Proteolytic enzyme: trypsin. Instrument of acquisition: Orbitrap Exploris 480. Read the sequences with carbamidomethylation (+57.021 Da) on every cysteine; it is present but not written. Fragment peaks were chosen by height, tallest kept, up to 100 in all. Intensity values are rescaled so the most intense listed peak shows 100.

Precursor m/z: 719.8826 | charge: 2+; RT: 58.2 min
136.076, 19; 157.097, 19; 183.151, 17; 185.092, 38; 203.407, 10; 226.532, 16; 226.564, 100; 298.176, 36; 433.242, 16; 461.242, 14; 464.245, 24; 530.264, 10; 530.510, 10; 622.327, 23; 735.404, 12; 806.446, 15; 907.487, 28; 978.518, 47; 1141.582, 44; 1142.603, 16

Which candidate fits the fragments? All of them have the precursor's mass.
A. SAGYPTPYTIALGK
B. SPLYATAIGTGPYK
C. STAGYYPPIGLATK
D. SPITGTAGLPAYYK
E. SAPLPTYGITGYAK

B, that is, SPLYATAIGTGPYK. Matching the b and y ions to the spectrum gives 0 for A, 10 for B, 0 for C, 3 for D and 0 for E.

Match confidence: 99%
Fragment ions: 464.25: y4, 622.33: y6, 735.40: y7, 806.45: y8, 907.49: y9, 978.52: y10, 1141.58: y11, 185.09: b2, 298.18: b3, 461.24: b4, 157.10: a2, 433.24: a4, 136.08: Y immonium